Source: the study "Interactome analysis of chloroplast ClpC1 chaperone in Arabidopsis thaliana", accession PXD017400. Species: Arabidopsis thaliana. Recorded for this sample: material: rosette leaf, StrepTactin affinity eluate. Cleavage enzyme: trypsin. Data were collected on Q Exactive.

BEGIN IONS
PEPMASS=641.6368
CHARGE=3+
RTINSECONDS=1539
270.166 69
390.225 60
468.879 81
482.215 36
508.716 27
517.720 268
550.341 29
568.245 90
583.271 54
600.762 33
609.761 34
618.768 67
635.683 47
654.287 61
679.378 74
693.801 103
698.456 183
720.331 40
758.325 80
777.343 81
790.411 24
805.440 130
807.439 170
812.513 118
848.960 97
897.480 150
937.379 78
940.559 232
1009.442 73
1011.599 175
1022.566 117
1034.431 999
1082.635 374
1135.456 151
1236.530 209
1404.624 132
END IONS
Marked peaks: 482.22 -> y3 | 508.72 -> y8-H2O(2+) | 517.72 -> y8(2+) | 568.25 -> y9(2+) | 583.27 -> y4 | 609.76 -> y10-H2O(2+) | 618.77 -> y10(2+) | 654.29 -> y11(2+) | 693.80 -> y12-H2O(2+) | 720.33 -> y5 | 758.33 -> y13-H2O(2+) | 777.34 -> y6 | 937.38 -> y7 | 1034.43 -> y8 | 1236.53 -> y10 | 1404.62 -> y12
Proposed sequence: LLYEPATTPC[Carbamidomethyl]GHTFC[Carbamidomethyl]R
Posterior probability: 0.99
Molecular formula: C84H127N23O25S2
Bonds covered: 10 of 15